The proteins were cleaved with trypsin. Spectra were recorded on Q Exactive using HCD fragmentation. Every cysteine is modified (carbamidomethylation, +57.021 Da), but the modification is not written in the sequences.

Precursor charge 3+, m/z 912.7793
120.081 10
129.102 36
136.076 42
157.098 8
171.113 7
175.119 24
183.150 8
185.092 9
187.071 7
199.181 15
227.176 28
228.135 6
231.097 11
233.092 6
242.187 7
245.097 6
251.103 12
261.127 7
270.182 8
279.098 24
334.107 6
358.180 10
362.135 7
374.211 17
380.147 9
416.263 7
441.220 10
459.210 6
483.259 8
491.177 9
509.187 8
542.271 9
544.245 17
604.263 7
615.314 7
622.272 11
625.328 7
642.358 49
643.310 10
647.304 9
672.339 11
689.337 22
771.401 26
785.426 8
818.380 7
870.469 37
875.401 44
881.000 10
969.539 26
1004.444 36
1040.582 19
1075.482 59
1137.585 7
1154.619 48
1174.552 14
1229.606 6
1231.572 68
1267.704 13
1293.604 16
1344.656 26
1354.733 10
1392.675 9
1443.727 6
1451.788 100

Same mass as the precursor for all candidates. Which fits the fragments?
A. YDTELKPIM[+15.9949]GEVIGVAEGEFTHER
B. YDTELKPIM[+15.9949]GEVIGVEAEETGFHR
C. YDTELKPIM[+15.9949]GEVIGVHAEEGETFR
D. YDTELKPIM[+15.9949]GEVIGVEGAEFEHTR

A; YDTELKPIM[+15.9949]GEVIGVAEGEFTHER. The number of matched b and y ions is 19 for A, 15 for B, 14 for C and 17 for D.

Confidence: confident
Identified fragments: 120.081 is immonium F | 129.102 is internal GV-CO | 136.076 is immonium Y | 157.098 is internal GV | 171.113 is internal IG | 175.119 is y1 | 187.071 is internal GE | 228.135 is internal GVA | 231.097 is internal TE | 242.187 is internal LK | 251.103 is a2 | 261.127 is internal IM[+15.9949] | 270.182 is internal VIG | 279.098 is b2 | 334.107 is internal M[+15.9949]GE | 358.180 is internal PIM[+15.9949] | 362.135 is b3-H2O | 380.147 is b3 | 441.220 is y3 | 459.210 is internal DTEL | 491.177 is b4-H2O | 509.187 is b4 | 542.271 is y4 | 544.245 is internal PIM[+15.9949]GE | 604.263 is b5-H2O | 622.272 is b5 | 643.310 is internal PIM[+15.9949]GEV | 647.304 is b11^2 | 689.337 is y5 | 818.380 is y6 | 875.401 is y7 | 1004.444 is y8 | 1075.482 is y9 | 1174.552 is y10 | 1229.606 is b11-CH4SO | 1231.572 is y11 | 1293.604 is b11 | 1344.656 is y12 | 1392.675 is b12 | 1443.727 is y13